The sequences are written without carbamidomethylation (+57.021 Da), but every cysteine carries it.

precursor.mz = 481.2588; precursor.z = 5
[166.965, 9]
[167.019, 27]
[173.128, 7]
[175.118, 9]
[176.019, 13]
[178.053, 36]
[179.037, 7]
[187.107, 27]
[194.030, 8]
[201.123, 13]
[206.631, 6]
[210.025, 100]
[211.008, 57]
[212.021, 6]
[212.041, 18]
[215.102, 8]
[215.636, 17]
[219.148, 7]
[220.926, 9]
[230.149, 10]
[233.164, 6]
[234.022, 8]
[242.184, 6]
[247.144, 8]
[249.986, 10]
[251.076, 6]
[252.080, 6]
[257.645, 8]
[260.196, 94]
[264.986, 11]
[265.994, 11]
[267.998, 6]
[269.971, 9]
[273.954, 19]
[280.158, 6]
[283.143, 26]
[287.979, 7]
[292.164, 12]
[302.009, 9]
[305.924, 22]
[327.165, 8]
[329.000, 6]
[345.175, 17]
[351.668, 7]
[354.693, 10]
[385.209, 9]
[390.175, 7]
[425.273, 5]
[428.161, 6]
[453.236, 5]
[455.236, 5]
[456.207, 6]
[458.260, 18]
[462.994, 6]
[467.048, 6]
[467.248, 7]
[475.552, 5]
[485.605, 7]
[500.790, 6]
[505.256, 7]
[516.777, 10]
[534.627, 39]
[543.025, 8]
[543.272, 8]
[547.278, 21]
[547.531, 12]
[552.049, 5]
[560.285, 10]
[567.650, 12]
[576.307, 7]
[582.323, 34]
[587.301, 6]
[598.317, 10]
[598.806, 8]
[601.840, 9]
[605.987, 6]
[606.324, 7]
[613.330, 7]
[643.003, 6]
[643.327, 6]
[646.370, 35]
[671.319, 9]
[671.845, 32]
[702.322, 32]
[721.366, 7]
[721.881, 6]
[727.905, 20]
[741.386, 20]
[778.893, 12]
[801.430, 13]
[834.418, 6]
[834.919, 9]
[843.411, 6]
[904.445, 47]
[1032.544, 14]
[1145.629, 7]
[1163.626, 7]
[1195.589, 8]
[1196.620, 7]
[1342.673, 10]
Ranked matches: {"TKDIEDVFYKYGAIRDIDLK": "secure, 99%"}
Chemical formula: C110H172N26O34
Theoretical neutral mass: 2401.2529 Da
Mass error: +1.9 ppm
Explained intensity: 28%
Backbone bonds with an ion: 11 of 19
Measured neutral mass: 2401.258 Da
Order not shown by the fragments: T1-K2, G12-D18, L19-K20
Peak identities: 230.149 is b2, 242.184 is y2-H2O, 260.196 is y2, 327.165 is b3-H2O, 345.175 is b3, 351.668 is b6^2, 458.260 is b4, 485.605 is y12^3, 500.790 is y9^2, 534.627 is y13^3, 567.650 is y14^3, 582.323 is y10^2, 587.301 is b5, 605.987 is y15^3, 606.324 is y15^3 13C, 646.370 is y11^2, 702.322 is b6, 727.905 is y12^2, 801.430 is y13^2, 1145.629 is y10-H2O, 1163.626 is y10

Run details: Organisms in this study: Homo sapiens and Mus musculus. Digestion was done with trypsin. The experiment used Q Exactive as its mass spectrometer.